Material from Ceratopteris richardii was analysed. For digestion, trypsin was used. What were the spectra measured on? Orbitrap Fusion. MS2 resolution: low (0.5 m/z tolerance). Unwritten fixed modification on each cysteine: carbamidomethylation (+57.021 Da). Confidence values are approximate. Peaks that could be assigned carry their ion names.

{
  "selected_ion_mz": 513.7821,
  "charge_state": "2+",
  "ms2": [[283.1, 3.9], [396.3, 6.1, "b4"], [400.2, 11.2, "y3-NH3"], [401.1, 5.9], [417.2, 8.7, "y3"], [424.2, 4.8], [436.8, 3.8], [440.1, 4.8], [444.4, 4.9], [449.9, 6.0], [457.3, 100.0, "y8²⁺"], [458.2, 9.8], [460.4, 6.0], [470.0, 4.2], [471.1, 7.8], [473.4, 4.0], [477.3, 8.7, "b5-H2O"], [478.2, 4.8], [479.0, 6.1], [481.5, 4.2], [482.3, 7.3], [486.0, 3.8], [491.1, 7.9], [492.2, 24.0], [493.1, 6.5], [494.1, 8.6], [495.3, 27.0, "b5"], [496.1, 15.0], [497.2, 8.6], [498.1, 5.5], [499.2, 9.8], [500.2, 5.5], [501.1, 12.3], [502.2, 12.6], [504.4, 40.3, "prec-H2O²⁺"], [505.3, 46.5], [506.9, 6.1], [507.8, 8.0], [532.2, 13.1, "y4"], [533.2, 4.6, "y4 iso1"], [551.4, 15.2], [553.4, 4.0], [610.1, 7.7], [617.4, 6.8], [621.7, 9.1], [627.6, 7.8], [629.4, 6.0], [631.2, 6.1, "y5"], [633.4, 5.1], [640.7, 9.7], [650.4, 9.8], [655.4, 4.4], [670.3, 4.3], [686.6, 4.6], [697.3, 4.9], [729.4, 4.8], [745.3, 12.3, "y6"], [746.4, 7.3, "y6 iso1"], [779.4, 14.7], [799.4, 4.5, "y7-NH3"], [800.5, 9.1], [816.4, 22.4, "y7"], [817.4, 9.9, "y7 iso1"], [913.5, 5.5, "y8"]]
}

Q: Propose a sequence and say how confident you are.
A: LPANVDLER (confident)

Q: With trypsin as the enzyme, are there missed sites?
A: Zero missed sites.